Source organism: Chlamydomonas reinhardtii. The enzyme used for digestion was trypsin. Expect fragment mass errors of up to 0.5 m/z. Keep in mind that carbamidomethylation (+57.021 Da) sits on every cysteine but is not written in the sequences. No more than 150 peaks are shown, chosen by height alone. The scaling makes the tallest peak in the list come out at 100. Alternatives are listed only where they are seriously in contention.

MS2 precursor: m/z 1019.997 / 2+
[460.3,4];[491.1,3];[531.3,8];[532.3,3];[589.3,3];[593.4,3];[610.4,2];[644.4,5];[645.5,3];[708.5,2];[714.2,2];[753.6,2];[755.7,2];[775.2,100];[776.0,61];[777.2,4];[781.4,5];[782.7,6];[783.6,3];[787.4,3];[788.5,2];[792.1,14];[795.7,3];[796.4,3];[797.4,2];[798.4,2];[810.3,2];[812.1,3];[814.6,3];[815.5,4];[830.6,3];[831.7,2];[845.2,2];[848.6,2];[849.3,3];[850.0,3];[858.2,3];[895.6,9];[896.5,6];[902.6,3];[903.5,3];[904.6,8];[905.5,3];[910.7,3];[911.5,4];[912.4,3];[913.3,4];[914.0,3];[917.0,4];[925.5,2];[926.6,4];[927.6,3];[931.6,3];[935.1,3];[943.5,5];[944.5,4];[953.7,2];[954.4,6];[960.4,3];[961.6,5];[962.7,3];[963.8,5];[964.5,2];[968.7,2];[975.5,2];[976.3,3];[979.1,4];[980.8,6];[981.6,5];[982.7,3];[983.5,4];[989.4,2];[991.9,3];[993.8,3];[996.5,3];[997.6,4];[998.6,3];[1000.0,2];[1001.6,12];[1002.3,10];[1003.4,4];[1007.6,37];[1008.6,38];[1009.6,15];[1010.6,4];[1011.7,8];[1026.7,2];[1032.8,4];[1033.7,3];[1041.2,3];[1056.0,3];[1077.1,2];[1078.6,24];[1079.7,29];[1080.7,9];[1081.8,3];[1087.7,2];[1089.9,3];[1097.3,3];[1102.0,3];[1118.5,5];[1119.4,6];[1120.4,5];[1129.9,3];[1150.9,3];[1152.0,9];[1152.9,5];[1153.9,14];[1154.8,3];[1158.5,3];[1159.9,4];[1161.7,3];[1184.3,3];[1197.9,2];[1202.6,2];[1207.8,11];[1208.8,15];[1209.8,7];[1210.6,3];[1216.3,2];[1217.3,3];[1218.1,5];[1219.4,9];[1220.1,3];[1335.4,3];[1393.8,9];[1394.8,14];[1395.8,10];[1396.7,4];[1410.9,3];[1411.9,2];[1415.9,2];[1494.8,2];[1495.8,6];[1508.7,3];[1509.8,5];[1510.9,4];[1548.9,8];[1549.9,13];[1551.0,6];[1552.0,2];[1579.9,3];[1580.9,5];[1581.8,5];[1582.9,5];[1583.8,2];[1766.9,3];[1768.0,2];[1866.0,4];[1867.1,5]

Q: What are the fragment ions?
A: y3 +WVR = 460.3, y4 +A = 531.3, y5 +L = 644.4, y6 +H = 781.4, y7 +E = 910.7, y8 +P = 1007.6, y9 +A = 1078.6, y10 +E = 1207.8, y11 +W = 1393.8, y12 +T = 1494.8, b8 = 961.6, b13 = 1508.7, b14 +A = 1579.9, b7-NH3 = 815.5, b8-H2O = 943.5, y4 M+1 = 532.3, b8 M+1 = 962.7

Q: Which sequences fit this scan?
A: LTQDSTWEAPEHLAWVR
Conf.: 0.99

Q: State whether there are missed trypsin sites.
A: There are none.

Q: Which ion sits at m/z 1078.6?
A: The m/z 1078.6 peak is y9, meaning the last 9 residues (APEHLAWVR), charge 1+.

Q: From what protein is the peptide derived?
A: Zygote-specific Zys3 like protein (EZY9, A2PZC0), residues 334 to 350.

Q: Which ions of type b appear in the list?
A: b8, b13 and b14.